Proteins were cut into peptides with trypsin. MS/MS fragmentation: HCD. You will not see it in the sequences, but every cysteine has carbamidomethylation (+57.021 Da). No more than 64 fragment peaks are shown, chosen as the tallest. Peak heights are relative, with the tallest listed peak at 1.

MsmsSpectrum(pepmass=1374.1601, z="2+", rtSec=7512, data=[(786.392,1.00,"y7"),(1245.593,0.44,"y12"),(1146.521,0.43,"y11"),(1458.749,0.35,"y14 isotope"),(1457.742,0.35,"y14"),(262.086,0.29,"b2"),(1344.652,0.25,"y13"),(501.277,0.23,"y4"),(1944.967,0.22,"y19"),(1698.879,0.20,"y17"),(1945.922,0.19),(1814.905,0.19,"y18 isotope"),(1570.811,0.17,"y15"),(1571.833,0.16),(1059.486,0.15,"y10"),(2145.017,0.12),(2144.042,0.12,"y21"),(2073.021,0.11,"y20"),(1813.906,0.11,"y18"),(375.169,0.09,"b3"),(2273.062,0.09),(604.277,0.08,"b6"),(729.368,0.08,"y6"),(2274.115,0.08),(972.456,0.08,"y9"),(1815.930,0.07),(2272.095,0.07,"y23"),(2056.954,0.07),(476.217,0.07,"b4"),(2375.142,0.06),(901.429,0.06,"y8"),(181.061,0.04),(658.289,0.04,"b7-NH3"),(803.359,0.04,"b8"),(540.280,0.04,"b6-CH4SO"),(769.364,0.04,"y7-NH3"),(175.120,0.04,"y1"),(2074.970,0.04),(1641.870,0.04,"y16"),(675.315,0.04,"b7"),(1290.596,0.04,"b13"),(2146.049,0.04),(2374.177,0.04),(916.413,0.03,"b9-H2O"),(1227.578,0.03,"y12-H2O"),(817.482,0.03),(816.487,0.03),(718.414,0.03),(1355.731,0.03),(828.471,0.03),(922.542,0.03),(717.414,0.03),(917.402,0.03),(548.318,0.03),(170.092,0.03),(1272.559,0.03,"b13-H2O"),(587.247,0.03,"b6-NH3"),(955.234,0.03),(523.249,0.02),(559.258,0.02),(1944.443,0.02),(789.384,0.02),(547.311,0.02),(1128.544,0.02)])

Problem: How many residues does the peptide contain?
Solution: 27 residues.

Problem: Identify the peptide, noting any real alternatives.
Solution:
1) NM[+15.9949]ITGAAQMDGAILVVSSADGPMPQTR [99%]

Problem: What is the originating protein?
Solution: Elongation factor Tu (tuf, Q6MJ00, Bdellovibrio bacteriovorus), residues 91 to 117.

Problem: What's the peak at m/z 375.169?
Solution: m/z 375.169 is due to b3, that is, the first 3 residues (NMI), charge 1+.

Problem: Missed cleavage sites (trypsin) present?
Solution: Count: 0.